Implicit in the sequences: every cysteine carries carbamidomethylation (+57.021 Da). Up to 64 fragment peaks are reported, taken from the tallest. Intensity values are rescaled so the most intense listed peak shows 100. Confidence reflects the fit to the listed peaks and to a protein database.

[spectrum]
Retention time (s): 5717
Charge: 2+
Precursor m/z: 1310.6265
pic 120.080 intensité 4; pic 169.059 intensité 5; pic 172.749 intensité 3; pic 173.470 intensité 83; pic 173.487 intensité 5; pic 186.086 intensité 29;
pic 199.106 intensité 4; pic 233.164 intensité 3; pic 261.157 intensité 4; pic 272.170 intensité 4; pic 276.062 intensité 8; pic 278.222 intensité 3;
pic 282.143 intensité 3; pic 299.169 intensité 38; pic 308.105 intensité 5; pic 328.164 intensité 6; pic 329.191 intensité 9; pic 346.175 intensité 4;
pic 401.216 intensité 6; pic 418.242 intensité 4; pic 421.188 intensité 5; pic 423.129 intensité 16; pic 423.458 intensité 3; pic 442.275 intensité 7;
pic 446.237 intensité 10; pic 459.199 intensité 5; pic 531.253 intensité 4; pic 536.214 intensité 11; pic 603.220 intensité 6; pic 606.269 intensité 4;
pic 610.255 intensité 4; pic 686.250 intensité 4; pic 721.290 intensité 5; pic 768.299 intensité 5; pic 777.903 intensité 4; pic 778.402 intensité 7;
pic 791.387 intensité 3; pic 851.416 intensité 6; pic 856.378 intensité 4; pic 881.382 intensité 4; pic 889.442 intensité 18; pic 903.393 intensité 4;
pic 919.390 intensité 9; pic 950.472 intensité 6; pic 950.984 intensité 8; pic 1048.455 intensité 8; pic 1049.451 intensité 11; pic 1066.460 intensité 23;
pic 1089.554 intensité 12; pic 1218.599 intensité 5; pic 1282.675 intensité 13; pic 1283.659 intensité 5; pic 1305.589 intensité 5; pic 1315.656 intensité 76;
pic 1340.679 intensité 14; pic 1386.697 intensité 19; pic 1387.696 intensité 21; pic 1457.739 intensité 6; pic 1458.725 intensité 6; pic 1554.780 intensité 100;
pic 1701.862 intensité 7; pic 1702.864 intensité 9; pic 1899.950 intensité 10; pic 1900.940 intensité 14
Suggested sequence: GQLFCDPTFPAAPESLGFNELGPR
How sure: high, 99%
Molecular formula: C118H174N30O36S; Calculated monoisotopic mass: 2619.2428 Da; Precursor error: -1.7 ppm; Bonds covered: 16 of 23; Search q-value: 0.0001; Order taken from the database: G1-Q2, P7-T8, S15-L16, G17-E20, P23-R24
Peak assignments:
y15 1554.780
y12 1315.656
b3 299.169
b2 186.086
b9 1066.460
y13+i 1387.696
y13 1386.697
y8 889.442
internal FCD 423.129
y18+i 1900.940
y10 1089.554
internal LFCD 536.214
b4 446.237
y18 1899.950
y16+i 1702.864
b8 919.390
y3 329.191
internal CD 276.062
b9-18 1048.455
y15^2+i 778.402
y16 1701.862
y4 442.275
y16^2 851.416
y14 1457.739
internal PTF-18 328.164
y18^2 950.472
b2-17 169.059
b12 1305.589
internal FC 308.105
internal LFC 421.188
b6 721.290
y11 1218.599
internal LF 261.157
internal PT 199.106
a4 418.242
y2 272.170
y15^2 777.903
immonium F 120.080
b5 606.269
internal PTF 346.175
internal LF-28 233.164
b3-17 282.143

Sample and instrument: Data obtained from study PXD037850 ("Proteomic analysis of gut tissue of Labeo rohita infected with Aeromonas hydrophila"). The sample material stems from Labeo rohita. The sample: material: intestine tissue; treatment: vehicle (PBS injection); time: 48 hours post infection. The proteins had been digested by trypsin. The instrument was Orbitrap Fusion, and the fragmentation method was HCD.